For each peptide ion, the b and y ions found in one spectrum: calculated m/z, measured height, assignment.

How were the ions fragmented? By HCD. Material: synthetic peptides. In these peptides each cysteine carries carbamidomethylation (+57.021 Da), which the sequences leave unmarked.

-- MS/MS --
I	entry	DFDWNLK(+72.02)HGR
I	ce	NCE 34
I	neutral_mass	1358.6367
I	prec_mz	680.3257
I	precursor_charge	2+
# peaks
175.119 / 420 y1
232.140 / 430 y2
263.103 / 398 b2
341.703 / 23 y5^2+
369.199 / 683 y3
378.130 / 499 b3
398.725 / 61 y6^2+
491.764 / 195 y7^2+
549.278 / 238 y8^2+
564.209 / 70 b4
569.315 / 756 y4
622.812 / 38 y9^2+
678.252 / 41 b5
682.399 / 573 y5
791.336 / 45 b6
796.442 / 999 y6
982.522 / 553 y7
1097.549 / 470 y8

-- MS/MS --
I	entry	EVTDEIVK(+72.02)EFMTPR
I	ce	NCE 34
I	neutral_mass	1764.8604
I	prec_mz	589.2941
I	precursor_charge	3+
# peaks
175.119 / 207 y1
229.118 / 120 b2
272.172 / 342 y2
330.166 / 191 b3
373.219 / 496 y3
445.193 / 134 b4
490.747 / 63 y7^2+
504.260 / 545 y4
558.277 / 110 b9^2+
574.235 / 177 b5
651.328 / 886 y5
687.320 / 179 b6
780.371 / 999 y6
786.388 / 78 b7
980.487 / 521 y7
1079.555 / 197 y8

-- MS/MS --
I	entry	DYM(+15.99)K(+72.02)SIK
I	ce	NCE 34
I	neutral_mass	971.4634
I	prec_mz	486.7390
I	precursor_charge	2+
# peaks
147.113 / 770 y1
260.197 / 335 y2
279.098 / 180 b2
347.229 / 520 y3
347.694 / 61 y5^2+
426.133 / 167 b3
429.225 / 190 y6^2+
547.345 / 999 y4
626.249 / 35 b4
694.380 / 972 y5
857.444 / 38 y6

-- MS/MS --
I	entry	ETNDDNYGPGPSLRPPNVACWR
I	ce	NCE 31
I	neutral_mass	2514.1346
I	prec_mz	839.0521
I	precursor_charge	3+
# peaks
175.119 / 134 y1
231.098 / 167 b2
361.198 / 11 y2
451.719 / 6 y7^2+
500.245 / 18 y8^2+
578.296 / 92 y9^2+
634.838 / 23 y10^2+
678.354 / 65 y11^2+
726.880 / 105 y12^2+
755.391 / 187 y13^2+
803.917 / 613 y14^2+
832.428 / 999 y15^2+
852.301 / 7 b7
913.960 / 209 y16^2+
970.981 / 248 y17^2+
999.483 / 80 y8
1028.495 / 140 y18^2+
1077.979 / 14 b20^2+
1086.008 / 175 y19^2+
1143.029 / 72 y20^2+
1452.753 / 6 y12
1509.774 / 6 y13

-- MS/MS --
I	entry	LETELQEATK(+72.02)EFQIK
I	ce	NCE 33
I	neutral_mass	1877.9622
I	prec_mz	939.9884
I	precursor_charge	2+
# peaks
147.113 / 273 y1
243.134 / 999 b2
260.197 / 212 y2
344.182 / 584 b3
388.255 / 248 y3
473.224 / 335 b4
483.269 / 46 y7^2+
535.324 / 517 y4
586.308 / 58 b5
647.338 / 67 y10^2+
664.366 / 401 y5
714.367 / 55 b6
768.401 / 46 y12^2+
843.409 / 41 b7
864.483 / 356 y6
965.530 / 432 y7
1036.567 / 723 y8
1165.610 / 770 y9
1293.668 / 361 y10
1406.753 / 284 y11
1535.795 / 54 y12
1636.843 / 69 y13

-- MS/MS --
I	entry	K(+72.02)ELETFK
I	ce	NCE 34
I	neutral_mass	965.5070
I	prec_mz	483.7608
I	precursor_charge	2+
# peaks
147.113 / 999 y1
294.181 / 275 y2
330.166 / 394 b2
395.229 / 363 y3
443.250 / 172 b3
524.271 / 130 y4
637.356 / 424 y5
766.398 / 427 y6